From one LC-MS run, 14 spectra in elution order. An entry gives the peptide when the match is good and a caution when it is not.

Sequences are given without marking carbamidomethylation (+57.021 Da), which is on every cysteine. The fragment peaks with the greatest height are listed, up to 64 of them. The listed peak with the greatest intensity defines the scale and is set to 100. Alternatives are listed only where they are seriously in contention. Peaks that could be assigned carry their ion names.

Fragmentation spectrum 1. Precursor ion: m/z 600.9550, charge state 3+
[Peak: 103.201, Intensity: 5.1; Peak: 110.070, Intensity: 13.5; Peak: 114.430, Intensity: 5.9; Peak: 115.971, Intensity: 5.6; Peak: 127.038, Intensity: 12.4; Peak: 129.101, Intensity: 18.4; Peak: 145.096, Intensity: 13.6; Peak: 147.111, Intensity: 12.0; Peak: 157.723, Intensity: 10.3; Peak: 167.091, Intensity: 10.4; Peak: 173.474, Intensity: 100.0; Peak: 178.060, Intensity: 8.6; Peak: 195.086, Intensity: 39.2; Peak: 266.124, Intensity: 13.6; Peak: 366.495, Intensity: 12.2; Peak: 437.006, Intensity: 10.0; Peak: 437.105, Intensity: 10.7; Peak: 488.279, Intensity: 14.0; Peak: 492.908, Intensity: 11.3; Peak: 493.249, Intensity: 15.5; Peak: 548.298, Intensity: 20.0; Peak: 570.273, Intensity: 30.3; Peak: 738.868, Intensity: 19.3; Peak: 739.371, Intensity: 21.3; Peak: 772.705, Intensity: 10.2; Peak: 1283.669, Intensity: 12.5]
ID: unassigned
Observed mass: 1799.843 Da

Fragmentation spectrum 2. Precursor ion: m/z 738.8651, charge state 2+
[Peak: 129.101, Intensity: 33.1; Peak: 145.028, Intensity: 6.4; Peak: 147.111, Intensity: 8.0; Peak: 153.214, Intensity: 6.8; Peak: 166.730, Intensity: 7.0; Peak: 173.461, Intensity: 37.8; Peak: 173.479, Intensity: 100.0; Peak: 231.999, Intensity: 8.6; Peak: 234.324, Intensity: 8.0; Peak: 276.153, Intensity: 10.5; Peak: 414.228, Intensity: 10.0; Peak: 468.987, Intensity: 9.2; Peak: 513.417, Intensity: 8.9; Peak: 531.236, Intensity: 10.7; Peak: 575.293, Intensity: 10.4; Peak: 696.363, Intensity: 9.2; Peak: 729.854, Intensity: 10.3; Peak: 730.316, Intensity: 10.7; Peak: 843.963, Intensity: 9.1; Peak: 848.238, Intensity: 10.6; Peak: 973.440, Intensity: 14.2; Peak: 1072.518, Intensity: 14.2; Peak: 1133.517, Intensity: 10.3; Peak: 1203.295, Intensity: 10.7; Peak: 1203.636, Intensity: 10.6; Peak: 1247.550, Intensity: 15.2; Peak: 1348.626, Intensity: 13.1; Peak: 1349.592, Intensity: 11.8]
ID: unknown
Observed mass: 1475.716 Da

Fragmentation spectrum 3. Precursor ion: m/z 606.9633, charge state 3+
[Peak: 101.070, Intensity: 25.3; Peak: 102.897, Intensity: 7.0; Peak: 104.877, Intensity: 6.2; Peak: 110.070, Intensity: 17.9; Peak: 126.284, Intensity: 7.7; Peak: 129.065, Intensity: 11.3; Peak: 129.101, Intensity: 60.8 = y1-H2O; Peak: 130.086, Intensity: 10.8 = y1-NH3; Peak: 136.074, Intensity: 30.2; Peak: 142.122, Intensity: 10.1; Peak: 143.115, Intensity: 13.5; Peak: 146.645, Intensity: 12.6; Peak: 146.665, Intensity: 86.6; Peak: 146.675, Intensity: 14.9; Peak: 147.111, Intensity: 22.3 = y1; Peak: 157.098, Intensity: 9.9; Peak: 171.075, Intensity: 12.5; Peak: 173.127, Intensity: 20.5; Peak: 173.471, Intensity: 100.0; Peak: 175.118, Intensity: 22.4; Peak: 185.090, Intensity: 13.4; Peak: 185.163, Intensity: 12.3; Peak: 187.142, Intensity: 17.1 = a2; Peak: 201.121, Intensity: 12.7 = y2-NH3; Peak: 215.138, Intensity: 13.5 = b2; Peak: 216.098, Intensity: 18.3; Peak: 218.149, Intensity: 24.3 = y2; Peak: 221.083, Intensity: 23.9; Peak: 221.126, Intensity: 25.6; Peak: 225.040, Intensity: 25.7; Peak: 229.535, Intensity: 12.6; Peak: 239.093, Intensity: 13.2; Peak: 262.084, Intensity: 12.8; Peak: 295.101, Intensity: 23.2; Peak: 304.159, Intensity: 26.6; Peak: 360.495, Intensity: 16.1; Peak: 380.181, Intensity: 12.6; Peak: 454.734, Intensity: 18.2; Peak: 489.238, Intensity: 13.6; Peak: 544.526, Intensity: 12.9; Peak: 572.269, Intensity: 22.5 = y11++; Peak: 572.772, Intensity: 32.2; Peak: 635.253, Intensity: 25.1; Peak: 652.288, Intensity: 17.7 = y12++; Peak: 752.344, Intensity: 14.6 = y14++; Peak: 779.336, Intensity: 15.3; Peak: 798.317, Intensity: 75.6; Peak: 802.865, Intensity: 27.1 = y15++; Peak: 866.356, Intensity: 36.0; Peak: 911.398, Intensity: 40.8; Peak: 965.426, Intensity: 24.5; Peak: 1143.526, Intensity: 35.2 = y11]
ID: ITTVTCPPDKDACAAAK
Confidence in the match: probable
Formula: C75H127N21O27S2
Theoretical neutral mass: 1817.8652 Da
Intensity explained: 23%
Bonds covered: 6 of 16
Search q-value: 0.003
Observed mass: 1817.868 Da

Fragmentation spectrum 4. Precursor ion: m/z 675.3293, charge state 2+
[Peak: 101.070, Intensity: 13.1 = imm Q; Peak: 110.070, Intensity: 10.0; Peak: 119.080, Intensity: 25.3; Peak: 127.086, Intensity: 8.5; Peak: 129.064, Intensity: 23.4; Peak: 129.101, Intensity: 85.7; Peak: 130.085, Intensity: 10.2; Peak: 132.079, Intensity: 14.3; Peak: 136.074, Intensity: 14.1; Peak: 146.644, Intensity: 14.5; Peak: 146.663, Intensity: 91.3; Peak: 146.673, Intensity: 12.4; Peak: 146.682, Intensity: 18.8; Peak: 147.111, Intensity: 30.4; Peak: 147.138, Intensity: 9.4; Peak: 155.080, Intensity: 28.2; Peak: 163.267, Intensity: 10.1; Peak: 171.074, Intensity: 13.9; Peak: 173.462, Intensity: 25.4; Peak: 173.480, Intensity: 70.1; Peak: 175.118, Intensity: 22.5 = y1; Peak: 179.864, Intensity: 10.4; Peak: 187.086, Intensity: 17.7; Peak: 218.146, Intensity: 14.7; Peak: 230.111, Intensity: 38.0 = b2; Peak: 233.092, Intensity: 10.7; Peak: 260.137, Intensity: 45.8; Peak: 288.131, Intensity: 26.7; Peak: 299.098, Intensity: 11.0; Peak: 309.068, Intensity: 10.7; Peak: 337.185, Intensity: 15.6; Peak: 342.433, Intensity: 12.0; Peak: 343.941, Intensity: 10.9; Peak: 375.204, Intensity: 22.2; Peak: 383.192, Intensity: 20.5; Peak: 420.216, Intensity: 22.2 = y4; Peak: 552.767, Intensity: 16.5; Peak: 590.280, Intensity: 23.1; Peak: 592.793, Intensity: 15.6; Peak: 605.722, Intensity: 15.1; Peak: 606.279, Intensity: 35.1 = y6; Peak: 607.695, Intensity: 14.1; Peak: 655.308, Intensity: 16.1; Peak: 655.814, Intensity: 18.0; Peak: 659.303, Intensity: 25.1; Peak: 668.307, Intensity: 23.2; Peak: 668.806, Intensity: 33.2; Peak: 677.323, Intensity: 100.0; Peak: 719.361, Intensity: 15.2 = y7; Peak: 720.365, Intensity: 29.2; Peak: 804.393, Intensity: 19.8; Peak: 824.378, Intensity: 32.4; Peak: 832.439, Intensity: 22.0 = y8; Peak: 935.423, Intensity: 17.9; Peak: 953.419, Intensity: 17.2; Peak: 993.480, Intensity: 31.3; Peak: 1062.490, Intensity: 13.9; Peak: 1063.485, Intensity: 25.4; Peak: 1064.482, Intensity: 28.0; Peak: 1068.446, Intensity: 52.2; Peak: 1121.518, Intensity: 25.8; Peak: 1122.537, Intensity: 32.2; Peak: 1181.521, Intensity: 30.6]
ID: TQQCLLADGTSR
Confidence in the match: favoured
Observed mass: 1348.644 Da

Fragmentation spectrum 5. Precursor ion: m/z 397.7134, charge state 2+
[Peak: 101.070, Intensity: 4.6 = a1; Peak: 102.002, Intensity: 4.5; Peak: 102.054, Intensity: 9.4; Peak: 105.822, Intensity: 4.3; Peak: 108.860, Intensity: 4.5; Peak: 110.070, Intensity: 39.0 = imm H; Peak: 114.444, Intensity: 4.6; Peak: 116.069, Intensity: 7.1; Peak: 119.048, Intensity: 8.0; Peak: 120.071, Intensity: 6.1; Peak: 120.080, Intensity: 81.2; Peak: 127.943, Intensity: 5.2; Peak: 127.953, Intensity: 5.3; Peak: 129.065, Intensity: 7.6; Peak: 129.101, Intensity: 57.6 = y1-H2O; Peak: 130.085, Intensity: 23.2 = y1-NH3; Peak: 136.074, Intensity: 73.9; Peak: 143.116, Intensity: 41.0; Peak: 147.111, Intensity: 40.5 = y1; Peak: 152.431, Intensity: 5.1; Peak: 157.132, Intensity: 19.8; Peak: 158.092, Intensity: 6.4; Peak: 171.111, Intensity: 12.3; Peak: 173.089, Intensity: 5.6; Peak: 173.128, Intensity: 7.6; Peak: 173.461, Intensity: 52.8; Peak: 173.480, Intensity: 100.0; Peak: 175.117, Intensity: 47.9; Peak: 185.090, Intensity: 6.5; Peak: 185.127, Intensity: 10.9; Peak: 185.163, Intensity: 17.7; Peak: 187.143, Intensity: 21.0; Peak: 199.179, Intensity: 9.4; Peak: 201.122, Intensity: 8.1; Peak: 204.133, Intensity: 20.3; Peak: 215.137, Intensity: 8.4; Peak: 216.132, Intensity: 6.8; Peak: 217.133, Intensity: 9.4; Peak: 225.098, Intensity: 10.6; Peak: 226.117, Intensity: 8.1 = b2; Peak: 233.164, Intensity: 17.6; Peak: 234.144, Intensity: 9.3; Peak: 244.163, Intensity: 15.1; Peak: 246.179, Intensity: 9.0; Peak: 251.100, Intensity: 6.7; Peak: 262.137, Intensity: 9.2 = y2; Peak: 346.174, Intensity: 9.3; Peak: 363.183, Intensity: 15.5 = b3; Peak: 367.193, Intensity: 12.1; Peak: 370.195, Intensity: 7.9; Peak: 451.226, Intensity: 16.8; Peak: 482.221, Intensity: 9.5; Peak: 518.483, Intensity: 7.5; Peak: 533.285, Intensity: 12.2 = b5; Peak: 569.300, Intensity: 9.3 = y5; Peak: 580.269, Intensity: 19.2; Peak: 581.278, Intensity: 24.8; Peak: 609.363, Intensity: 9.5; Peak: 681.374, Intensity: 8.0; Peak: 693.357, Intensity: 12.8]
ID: QPHAVDK
Confidence in the match: outside chance
Observed mass: 793.412 Da

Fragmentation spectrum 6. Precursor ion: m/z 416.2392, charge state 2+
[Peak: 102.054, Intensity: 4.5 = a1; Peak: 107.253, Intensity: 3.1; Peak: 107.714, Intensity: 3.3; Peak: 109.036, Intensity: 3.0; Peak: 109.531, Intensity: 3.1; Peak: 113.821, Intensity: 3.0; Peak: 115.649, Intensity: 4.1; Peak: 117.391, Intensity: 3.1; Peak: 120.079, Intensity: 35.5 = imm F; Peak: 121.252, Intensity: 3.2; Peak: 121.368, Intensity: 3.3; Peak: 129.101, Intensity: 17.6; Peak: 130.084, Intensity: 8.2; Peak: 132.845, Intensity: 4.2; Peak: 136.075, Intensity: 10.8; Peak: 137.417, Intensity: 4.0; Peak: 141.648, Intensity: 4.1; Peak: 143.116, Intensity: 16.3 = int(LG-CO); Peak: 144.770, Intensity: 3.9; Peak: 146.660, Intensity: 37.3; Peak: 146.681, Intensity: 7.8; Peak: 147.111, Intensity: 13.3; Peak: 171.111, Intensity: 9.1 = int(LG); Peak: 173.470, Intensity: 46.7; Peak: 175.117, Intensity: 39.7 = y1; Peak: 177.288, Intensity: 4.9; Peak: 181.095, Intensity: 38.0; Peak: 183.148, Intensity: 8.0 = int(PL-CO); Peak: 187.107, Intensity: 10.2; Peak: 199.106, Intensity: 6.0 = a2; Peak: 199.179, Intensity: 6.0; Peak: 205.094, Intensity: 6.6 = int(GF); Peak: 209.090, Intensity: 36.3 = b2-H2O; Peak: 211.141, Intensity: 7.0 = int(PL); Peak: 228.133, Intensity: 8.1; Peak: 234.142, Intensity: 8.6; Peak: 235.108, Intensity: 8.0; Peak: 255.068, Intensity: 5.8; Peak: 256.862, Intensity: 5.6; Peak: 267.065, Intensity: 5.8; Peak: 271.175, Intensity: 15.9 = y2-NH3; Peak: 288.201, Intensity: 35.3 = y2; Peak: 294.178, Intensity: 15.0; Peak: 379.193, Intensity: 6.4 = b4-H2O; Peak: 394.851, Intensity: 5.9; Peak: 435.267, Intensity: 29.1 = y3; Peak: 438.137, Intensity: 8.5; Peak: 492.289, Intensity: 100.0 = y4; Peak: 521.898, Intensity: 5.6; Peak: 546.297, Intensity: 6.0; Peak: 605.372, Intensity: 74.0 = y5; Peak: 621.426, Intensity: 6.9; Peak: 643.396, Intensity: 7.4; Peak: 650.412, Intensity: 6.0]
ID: EPLGFIR
Confidence in the match: probable
Formula: C39H62N10O10
Theoretical neutral mass: 830.4650 Da
Intensity explained: 55%
Bonds covered: 5 of 6
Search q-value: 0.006
Observed mass: 830.464 Da

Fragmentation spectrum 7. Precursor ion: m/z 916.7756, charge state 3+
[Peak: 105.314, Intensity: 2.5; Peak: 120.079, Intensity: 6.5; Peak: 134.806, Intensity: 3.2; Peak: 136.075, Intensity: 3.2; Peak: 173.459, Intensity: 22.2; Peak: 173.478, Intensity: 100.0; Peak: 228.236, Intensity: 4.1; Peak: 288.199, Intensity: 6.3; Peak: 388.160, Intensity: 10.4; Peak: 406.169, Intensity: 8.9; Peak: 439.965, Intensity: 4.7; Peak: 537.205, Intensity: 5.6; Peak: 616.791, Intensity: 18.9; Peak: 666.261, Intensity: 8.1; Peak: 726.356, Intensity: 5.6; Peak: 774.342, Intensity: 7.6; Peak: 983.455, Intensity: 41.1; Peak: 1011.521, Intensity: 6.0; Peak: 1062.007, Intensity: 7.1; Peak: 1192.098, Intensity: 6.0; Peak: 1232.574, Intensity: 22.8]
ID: unidentified
Observed mass: 2747.305 Da

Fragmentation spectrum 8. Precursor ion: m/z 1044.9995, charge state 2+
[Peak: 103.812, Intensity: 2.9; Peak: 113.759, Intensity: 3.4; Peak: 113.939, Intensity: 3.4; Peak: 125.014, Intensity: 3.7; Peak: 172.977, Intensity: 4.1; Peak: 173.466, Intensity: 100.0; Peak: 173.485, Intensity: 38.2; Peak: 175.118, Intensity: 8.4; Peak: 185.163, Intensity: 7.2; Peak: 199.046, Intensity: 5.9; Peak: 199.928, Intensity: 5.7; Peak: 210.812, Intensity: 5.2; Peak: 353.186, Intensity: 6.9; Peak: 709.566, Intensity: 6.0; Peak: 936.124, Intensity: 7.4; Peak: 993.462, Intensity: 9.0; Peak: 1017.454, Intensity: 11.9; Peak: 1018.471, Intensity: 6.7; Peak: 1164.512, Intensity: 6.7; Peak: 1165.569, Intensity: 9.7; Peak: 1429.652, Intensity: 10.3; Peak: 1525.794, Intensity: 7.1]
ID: unidentified
Observed mass: 2087.984 Da

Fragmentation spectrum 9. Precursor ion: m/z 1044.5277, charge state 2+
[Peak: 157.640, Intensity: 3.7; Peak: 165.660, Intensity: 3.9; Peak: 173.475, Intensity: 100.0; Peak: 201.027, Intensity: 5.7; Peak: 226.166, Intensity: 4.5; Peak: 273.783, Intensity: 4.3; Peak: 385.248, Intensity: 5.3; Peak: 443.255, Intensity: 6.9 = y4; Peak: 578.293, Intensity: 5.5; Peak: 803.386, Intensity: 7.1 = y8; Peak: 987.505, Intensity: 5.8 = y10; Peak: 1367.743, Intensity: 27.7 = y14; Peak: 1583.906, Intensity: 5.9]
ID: TVCSMAAPGLIAIGSSEPAQK
Confidence in the match: uncertain
Observed mass: 2087.041 Da

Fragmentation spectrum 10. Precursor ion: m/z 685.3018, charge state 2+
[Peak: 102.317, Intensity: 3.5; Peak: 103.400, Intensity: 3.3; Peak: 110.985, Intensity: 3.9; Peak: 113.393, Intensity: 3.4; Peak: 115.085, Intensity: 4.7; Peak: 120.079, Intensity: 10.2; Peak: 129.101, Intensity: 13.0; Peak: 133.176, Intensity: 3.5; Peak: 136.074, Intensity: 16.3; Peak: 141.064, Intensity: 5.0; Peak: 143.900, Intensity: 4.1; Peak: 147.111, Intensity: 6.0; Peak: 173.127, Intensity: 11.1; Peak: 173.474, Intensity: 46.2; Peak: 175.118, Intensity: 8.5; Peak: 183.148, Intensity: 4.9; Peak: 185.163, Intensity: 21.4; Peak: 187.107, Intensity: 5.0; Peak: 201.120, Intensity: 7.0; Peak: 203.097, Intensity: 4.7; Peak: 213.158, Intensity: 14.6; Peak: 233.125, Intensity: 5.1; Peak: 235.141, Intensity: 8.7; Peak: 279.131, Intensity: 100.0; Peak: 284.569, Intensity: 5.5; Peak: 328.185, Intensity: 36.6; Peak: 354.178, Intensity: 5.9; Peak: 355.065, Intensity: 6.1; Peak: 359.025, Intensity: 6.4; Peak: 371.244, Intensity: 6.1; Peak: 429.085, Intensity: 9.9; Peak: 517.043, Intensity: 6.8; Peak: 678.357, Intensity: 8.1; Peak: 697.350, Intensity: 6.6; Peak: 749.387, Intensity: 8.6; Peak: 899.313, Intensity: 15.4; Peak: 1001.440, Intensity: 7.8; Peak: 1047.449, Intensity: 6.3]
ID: not identified
Observed mass: 1368.589 Da

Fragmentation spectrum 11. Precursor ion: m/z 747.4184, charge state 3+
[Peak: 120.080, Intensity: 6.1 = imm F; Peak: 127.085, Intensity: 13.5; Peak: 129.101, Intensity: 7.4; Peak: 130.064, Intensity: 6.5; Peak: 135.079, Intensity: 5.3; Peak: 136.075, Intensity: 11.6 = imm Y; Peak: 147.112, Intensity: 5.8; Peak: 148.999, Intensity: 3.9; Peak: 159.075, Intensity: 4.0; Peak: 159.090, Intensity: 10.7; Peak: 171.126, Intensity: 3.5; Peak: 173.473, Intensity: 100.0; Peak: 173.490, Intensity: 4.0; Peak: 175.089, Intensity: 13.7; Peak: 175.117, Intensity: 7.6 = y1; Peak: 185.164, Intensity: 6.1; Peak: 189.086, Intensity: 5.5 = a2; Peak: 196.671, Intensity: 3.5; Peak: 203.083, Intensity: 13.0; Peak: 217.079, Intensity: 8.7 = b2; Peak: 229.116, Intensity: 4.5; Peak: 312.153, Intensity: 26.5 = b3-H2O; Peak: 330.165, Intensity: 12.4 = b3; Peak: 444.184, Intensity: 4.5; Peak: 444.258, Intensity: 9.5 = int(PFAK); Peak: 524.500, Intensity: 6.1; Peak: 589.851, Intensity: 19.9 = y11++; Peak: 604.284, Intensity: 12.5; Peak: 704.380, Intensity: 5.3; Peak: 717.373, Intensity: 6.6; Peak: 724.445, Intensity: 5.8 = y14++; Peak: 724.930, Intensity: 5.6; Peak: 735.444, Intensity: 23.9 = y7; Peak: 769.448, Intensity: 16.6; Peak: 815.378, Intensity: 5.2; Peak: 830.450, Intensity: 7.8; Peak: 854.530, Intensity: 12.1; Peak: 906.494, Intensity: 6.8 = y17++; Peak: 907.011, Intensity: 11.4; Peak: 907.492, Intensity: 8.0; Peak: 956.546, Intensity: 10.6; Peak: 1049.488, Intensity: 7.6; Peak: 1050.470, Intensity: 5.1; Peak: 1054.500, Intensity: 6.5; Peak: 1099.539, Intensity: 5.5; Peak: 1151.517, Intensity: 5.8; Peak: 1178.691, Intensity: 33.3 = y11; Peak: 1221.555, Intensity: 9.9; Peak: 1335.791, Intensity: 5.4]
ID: DTIVNSYLGVPFAKPPVGPLR
Confidence in the match: probable
Formula: C105H166N26O28
Theoretical neutral mass: 2239.2365 Da
Intensity explained: 33%
Bonds covered: 7 of 20
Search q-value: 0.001
Observed mass: 2239.233 Da

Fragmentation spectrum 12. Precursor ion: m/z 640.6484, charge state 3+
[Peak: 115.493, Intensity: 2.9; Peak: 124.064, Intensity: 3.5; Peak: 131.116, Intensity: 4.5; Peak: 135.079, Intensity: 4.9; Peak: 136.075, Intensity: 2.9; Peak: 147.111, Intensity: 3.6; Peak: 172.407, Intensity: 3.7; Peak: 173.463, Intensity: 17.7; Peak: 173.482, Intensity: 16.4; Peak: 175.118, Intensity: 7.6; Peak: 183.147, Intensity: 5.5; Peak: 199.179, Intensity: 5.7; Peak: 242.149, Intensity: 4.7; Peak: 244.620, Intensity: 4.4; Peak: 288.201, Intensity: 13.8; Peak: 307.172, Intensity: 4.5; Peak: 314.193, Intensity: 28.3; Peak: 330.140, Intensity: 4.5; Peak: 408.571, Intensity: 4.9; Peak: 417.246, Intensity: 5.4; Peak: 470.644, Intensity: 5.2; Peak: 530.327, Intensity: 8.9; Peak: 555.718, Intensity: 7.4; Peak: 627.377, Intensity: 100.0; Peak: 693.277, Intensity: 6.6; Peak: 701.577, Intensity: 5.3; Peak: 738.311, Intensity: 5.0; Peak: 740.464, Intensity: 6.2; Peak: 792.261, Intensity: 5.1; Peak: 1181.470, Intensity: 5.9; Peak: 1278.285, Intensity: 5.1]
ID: unknown
Observed mass: 1918.923 Da

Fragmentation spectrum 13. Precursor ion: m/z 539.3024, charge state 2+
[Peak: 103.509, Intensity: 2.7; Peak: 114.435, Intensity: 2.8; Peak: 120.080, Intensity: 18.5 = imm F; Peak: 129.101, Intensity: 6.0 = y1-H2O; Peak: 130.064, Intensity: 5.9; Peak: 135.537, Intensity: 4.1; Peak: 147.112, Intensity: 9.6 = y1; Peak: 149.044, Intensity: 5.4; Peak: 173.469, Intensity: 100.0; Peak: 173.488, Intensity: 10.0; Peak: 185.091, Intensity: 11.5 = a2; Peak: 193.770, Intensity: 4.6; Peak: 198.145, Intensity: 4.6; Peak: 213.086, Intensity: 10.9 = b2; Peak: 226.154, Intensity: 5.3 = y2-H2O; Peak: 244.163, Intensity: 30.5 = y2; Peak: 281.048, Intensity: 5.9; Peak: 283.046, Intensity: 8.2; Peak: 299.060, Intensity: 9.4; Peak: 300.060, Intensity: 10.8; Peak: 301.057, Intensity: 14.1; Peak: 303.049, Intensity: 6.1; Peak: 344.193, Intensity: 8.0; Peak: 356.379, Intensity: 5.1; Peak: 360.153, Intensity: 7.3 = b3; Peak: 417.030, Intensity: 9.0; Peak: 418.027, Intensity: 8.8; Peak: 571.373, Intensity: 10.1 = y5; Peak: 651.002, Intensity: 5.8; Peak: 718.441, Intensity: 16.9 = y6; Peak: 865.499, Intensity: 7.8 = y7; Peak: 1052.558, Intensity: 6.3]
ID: DPFFTLLPK
Confidence in the match: probable
Formula: C54H80N10O13
Theoretical neutral mass: 1076.5906 Da
Intensity explained: 36%
Bonds covered: 5 of 8
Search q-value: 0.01
Observed mass: 1076.590 Da

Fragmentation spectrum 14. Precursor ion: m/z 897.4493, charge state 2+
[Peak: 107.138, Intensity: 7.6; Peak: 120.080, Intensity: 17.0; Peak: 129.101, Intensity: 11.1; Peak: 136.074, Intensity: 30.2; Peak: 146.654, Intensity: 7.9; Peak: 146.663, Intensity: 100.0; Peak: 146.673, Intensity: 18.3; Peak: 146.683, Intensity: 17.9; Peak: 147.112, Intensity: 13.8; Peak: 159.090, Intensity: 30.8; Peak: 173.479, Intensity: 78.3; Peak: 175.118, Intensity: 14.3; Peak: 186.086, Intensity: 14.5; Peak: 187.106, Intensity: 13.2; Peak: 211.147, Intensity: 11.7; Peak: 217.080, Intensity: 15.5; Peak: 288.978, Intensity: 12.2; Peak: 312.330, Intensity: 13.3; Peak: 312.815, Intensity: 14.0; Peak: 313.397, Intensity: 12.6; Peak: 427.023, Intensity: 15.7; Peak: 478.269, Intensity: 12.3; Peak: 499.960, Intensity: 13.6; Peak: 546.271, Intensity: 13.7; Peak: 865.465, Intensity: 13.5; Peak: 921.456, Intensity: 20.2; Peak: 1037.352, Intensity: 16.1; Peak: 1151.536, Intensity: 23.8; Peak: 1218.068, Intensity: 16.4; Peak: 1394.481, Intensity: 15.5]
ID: none found
Observed mass: 1792.884 Da

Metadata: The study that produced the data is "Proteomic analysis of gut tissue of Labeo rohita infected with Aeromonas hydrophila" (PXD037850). The specimen is from Labeo rohita. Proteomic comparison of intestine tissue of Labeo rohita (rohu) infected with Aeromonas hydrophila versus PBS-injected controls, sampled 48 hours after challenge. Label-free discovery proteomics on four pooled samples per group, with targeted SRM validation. Conditions of this sample: material: intestine tissue; treatment: vehicle (PBS injection); time: 48 hours post infection. Digestion protease: trypsin. Spectra were acquired by HCD fragmentation; the instrument was Orbitrap Fusion.